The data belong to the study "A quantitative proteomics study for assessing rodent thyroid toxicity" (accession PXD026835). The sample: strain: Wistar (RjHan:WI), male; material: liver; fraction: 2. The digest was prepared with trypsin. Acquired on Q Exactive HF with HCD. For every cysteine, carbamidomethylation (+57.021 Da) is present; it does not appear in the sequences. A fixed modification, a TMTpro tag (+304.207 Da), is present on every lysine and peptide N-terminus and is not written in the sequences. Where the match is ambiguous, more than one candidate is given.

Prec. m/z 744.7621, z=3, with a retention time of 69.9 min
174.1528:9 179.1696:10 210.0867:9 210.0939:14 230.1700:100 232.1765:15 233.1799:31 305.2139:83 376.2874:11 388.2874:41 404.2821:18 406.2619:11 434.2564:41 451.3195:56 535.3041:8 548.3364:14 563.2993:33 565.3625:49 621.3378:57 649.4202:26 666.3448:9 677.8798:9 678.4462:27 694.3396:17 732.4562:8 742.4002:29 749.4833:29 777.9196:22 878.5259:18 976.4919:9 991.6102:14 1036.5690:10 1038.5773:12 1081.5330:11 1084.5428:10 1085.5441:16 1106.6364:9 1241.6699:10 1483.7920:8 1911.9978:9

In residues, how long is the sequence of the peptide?
Length: 11 residues.

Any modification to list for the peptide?
No.

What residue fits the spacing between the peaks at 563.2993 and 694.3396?
The gap is 131.0403, which matches methionine (M), residue mass 131.0405.

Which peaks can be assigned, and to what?
305.2139 = tag ion; 621.3378 = b5^2; 451.3195 = y1; 565.3625 = y2; 434.2564 = b1; 563.2993 = b2; 749.4833 = y4; 742.4002 = b7^2; 678.4462 = y3; 777.9196 = b8^2; 878.5259 = y5; 694.3396 = b3; 991.6102 = y6; 548.3364 = y2-NH3; 406.2619 = a1; 1241.6699 = b5; 666.3448 = a3; 1106.6364 = y7; 677.8798 = b6^2; 1483.7920 = b7; 732.4562 = y4-NH3; 535.3041 = a2

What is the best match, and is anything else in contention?
#1 EEMKDIEALNK	confident

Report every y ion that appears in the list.
y1, y2, y3, y4, y5, y6 and y7.

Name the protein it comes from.
Aldo-keto reductase family 1 member D1 (Akr1d1, P31210), residues 294 to 304.